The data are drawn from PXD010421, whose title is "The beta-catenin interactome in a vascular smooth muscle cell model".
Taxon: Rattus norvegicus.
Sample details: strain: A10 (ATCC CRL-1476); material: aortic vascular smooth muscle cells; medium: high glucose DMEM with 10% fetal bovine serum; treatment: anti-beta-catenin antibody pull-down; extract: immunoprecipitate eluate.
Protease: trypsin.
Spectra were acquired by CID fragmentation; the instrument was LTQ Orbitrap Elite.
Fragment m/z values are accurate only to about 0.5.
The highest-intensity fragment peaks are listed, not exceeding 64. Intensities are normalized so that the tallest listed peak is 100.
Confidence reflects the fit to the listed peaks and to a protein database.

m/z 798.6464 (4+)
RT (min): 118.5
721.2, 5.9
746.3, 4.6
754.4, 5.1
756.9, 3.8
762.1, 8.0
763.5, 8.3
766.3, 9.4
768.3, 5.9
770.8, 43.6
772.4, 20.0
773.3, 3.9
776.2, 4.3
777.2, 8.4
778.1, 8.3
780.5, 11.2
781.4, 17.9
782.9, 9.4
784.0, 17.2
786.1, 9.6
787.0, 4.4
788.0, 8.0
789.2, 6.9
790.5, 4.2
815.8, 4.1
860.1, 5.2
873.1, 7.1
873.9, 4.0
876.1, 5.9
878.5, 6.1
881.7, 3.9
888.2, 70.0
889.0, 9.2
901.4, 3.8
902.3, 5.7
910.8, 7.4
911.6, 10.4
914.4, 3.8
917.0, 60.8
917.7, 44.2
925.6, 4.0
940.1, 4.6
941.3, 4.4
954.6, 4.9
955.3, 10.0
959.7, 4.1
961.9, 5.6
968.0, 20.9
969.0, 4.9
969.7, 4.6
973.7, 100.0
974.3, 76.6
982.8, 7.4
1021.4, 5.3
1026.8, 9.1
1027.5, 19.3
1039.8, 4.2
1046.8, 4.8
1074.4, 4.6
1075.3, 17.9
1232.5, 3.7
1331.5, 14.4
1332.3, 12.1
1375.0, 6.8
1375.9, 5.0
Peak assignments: nothing assigned
ID: unknown
Observed mass: 3190.556 Da